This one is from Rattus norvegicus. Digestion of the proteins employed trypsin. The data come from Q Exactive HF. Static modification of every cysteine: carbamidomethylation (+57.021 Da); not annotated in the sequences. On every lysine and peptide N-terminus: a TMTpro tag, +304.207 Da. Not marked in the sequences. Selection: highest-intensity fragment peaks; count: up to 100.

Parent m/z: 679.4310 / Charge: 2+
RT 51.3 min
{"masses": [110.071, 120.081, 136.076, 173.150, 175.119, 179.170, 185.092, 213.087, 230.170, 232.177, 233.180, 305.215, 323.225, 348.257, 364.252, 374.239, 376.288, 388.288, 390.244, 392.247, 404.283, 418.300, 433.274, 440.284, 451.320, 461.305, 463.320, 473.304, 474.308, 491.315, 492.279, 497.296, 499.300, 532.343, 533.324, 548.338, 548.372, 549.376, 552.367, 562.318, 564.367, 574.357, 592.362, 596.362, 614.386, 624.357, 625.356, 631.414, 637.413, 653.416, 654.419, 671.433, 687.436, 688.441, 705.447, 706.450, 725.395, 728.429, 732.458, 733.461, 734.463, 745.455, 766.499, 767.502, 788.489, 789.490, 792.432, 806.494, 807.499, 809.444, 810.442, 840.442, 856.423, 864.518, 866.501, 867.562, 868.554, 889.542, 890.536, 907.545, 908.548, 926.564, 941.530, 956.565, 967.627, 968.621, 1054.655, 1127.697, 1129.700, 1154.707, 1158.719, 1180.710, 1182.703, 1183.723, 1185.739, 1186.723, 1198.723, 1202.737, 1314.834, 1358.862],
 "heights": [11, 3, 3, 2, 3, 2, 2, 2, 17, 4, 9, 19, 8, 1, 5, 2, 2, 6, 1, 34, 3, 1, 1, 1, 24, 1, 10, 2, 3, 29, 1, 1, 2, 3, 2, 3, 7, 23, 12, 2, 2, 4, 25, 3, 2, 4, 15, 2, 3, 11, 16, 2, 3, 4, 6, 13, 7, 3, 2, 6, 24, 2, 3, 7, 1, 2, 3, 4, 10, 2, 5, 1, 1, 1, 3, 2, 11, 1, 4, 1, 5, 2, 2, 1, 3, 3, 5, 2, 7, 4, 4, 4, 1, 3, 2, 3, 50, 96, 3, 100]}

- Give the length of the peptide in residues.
  7 residues.

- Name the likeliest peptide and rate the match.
  SVTITTK
Assignment confidence: very high

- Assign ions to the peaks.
  intact tag at 305.215 | a1 at 364.252 | b1 at 392.247 | y1 at 451.320 | a2 at 463.320 | b2-H2O at 473.304 | b2 at 491.315 | y2 at 552.367 | a3 at 564.367 | b3-H2O at 574.357 | b3 at 592.362 | y3 at 653.416 | b4-H2O at 687.436 | b4 at 705.447 | y4 at 766.499 | b5-H2O at 788.489 | b5 at 806.494 | b6 at 907.545

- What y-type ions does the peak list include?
  y1, y2, y3 and y4.

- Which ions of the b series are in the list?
  b1, b2, b3, b4, b5 and b6.

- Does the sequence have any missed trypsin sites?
  Zero missed sites.